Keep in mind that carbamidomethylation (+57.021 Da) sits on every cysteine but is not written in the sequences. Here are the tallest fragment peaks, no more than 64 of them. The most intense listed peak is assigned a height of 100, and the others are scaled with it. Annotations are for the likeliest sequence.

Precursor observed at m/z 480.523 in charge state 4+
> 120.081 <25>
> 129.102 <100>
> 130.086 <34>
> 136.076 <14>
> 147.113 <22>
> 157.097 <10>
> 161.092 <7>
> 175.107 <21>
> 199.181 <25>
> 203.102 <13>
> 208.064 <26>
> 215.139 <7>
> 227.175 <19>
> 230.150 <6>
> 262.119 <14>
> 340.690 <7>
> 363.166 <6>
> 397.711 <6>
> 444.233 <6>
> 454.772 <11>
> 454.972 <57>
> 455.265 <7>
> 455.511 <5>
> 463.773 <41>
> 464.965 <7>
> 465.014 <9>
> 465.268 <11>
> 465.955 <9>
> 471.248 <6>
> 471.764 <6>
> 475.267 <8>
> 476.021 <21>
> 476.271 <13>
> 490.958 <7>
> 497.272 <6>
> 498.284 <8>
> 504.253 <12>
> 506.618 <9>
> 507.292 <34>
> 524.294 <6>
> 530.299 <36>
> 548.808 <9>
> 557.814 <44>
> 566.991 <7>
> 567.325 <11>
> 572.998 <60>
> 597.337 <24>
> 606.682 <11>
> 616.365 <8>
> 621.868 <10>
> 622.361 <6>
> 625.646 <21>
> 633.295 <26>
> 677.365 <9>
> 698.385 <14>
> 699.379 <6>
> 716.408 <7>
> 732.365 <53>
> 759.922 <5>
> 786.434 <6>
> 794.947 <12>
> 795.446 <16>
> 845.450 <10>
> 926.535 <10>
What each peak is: 147.113 y1+; 175.107 y3++; 616.365 y6+; 926.535 y9+; 463.773 y9++; 507.292 y10++; 557.814 y11++; 621.868 y12++; 506.618 y15+++; 794.947 y16++; 572.998 y17+++; 606.682 y18+++; 203.102 b2+; 530.299 b6+; 677.365 b7+; 497.272 b10++; 524.294 b16+++; 129.102 y1-H2O+; 130.086 y1-NH3+; 230.150 y2-H2O+; 454.772 y9-H2O++; 498.284 y10-H2O++; 548.808 y11-H2O++; 786.434 y16-NH3++; 157.097 b3-H2O++; 455.265 b5-H2O+; 476.021 precursor-H2O++++; 476.271 precursor-NH3++++; 120.081 F immonium; 795.446 y16++ 13C
Proposed sequence: TTKAAGFKTSPGRPLGTTK
Confidence: 99%
Molecular formula: C84H143N25O26
Calculated mass: 1918.0636 Da
Cleavages seen: 12 of 18
Protein: UPF0461 protein C5orf24 (C5orf24, Q7Z6I8)
Protein positions: 112-130
Species: Homo sapiens
Measured neutral mass: 1918.063 Da
Stretches of unproven order: A5-G6, P11-R13, P14-G16

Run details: Species sampled: Homo sapiens. Peptide fragmentation: HCD.